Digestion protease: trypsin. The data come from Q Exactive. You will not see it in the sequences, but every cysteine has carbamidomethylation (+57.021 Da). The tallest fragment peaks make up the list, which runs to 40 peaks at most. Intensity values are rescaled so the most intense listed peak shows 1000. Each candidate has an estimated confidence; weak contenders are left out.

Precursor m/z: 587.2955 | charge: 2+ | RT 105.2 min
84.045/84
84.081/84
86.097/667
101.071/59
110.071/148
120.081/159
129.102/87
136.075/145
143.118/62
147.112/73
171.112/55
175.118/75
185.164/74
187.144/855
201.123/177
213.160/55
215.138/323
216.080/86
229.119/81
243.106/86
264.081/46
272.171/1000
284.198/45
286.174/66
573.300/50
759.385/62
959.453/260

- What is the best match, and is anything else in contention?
  TIAEWSVDPR
ID confidence: firm, 99%
Alternatives: nothing close

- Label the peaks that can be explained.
  175.118 y1
272.171 y2
573.300 y5
759.385 y6
959.453 y8
215.138 b2
286.174 b3
187.144 a2
84.045 imm(E-H2O)
86.097 imm(L/I)

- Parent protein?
  Nucleoside-diphosphate kinase (THAPSDRAFT_2386, B8BU77, Thalassiosira pseudonana), residues 289 to 298.